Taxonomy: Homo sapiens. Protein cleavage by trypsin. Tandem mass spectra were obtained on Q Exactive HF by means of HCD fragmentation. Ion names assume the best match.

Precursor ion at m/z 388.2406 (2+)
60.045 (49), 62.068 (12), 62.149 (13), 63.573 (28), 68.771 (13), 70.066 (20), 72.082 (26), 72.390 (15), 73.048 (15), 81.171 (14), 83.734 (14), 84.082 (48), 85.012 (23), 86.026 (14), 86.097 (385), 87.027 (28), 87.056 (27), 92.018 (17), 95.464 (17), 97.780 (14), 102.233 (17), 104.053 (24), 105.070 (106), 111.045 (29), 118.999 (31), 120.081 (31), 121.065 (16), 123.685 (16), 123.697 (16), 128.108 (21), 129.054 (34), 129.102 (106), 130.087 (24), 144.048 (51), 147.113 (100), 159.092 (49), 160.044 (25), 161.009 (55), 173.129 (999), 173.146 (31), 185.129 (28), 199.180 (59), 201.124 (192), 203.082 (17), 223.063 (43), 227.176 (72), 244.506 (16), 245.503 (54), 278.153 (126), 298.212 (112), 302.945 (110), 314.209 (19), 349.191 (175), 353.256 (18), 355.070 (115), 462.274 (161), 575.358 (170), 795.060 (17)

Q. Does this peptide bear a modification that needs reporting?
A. No, none to report.

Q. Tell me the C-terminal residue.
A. K (lysine).

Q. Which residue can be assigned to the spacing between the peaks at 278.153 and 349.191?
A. The two peaks differ by 71.038; this matches alanine (A), residue mass 71.037.

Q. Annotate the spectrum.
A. a1+ = 60.05, K-NH3 immonium = 84.08, L/I immonium = 86.10, M immonium = 104.05, y1-H2O+ = 129.10, y1-NH3+ = 130.09, y1+ = 147.11, a2+ = 173.13, int LA = 185.13, int LI-CO = 199.18, b2+ = 201.12, int LI = 227.18, y2+ = 278.15, int ILA = 298.21, b3+ = 314.21, y3+ = 349.19, y4+ = 462.27, y5+ = 575.36

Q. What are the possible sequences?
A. SLILAMK (0.99)